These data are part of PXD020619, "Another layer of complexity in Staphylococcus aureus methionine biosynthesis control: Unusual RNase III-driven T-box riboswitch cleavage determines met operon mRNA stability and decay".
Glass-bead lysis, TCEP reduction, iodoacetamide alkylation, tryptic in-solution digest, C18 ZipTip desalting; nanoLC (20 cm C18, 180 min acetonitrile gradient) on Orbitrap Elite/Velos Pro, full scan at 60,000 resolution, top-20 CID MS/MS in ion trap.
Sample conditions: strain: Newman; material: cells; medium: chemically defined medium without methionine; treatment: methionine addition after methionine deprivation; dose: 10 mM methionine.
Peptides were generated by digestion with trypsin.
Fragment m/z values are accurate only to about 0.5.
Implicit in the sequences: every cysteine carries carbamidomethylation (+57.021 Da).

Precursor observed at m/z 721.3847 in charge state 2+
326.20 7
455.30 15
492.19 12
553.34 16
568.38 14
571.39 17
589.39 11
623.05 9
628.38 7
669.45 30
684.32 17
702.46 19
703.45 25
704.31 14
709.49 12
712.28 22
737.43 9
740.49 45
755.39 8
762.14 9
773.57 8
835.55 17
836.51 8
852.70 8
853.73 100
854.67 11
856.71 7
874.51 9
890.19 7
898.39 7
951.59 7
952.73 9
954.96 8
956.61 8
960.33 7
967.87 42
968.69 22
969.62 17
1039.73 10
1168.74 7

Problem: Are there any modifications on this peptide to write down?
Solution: Yes, it has a heavy SILAC label on K14.

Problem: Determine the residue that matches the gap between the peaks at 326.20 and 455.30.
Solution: The residue matching the gap of 129.10 is glutamate (E), residue mass 129.04.

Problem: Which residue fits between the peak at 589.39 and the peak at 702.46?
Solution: The two peaks differ by 113.07; this matches leucine or isoleucine (L/I), residue mass 113.08.

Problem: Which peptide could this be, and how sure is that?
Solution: SSVESVIATLENGK(+8), 99%

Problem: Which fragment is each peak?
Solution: 326.20: y3 | 455.30: y4 | 568.38: y5 | 571.39: b6-H2O | 589.39: b6 | 669.45: y6 | 702.46: b7 | 712.28: prec-H2O 2+ | 740.49: y7 | 755.39: b8-H2O | 773.57: b8 | 835.55: y8-H2O | 853.73: y8 | 854.67: y8 isotope | 856.71: b9-H2O | 874.51: b9 | 952.73: y9 | 1039.73: y10 | 1168.74: y11